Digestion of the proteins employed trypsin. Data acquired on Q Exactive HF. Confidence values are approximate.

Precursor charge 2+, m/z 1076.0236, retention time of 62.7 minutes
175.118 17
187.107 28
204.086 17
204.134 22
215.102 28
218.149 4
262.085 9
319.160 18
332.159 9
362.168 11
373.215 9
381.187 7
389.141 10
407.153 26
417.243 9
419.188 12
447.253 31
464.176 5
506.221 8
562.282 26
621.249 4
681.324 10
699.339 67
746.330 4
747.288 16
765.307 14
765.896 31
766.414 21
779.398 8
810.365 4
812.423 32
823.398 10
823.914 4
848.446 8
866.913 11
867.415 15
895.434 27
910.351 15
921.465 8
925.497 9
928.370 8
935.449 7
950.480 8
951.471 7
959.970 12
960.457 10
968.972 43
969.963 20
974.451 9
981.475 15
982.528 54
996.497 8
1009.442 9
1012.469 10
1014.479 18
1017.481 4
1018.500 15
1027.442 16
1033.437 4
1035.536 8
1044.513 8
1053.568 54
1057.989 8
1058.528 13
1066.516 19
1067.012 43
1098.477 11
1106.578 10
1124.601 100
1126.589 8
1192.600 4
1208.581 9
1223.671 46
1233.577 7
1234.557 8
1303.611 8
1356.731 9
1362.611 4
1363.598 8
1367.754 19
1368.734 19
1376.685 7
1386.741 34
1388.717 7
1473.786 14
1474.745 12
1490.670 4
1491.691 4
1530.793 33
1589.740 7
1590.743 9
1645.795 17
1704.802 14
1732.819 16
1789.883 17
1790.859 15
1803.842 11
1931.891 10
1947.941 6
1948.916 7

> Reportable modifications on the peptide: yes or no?
None to report.

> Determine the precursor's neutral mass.
The neutral mass is 2150.033 Da, from (m/z − 1.00728) × 2.

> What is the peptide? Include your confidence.
DVFGSDGSYVAAGLIHDKDGK (very high, 99%)

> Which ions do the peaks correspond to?
204.13: y2+; 319.16: y3+; 447.25: y4+; 562.28: y5+; 699.34: y6+; 812.42: y7+; 925.50: y8+; 982.53: y9+; 1053.57: y10+; 1124.60: y11+; 1223.67: y12+; 1386.74: y13+; 1473.79: y14+; 1530.79: y15+; 765.90: y15++; 1645.80: y16+; 823.40: y16++; 1732.82: y17+; 866.91: y17++; 1789.88: y18+; 895.43: y18++; 968.97: y19++; 1018.50: y20++; 215.10: b2+; 362.17: b3+; 419.19: b4+; 506.22: b5+; 621.25: b6+; 765.31: b8+; 928.37: b9+; 1027.44: b10+; 1098.48: b11+; 1589.74: b16+; 1704.80: b17+; 1947.94: b19+; 974.45: b19++; 681.32: y6-H2O+; 1106.58: y11-H2O+; 1368.73: y13-H2O+; 959.97: y19-H2O++; 960.46: y19-NH3++; 747.29: b8-H2O+; 910.35: b9-H2O+; 1009.44: b10-H2O+; 187.11: a2+; 1067.01: prec-H2O++; 381.19: int(HDK); 407.15: int(FGSD); 867.42: y17++ isotope; 1590.74: b16+ isotope